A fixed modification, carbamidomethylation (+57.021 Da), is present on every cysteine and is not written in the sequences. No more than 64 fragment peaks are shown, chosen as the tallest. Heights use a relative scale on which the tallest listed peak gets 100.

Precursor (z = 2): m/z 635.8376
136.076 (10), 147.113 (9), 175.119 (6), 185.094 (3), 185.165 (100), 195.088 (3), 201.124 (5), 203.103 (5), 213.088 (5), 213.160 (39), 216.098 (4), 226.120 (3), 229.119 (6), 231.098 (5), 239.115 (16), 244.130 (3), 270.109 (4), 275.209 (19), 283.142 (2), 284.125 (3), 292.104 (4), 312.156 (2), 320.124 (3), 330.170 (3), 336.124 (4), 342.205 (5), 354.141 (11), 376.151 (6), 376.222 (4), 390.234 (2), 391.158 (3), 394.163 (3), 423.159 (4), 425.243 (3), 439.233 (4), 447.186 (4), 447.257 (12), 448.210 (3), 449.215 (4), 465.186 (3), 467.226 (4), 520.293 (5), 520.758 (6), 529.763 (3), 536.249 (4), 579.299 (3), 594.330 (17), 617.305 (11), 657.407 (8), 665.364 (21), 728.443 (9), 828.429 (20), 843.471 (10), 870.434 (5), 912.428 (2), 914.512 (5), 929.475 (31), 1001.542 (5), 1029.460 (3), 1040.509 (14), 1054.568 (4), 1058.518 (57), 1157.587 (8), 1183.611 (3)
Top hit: LVETYAFGDKK
Match confidence: near certain, 99%
Precursor mass error: +0.1 ppm
Matched intensity: 70%
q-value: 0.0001
Annotated peaks: {"y_1+ +K": 147.113, "y_2+ +K": 275.209, "y_3+ +D": 390.234, "y_4+ +G": 447.257, "y_5+ +F": 594.330, "y_6+ +A": 665.364, "y_7+ +Y": 828.429, "y_8+ +T": 929.475, "y_9+ +E": 1058.518, "y_9++": 529.763, "y_10+ +V": 1157.587, "y_10++": 579.299, "b_2+ +LV": 213.160, "b_3+ +E": 342.205, "y_9-H2O+": 1040.509, "y_9-H2O++": 520.758, "b_4-H2O+": 425.243, "a_2+": 185.165, "int(VE-CO)": 201.124, "int(ET-CO)": 203.103, "int(ET-H2O)": 213.088, "int(VE)": 229.119, "int(ET)": 231.098, "int(DK)": 244.130, "int(FGD)": 320.124, "int(ETY-H2O)": 376.151, "int(ETY)": 394.163, "imm. Y": 136.076}

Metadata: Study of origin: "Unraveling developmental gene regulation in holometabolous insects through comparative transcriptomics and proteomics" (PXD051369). Derived from Bombyx mori. The sample: material: whole animal; time: pupa, day 3 post-pupation; stage: pupa. Proteins were subjected to digestion with trypsin. The peptide ions were fragmented by HCD; the mass spectrometer was Orbitrap Exploris 480.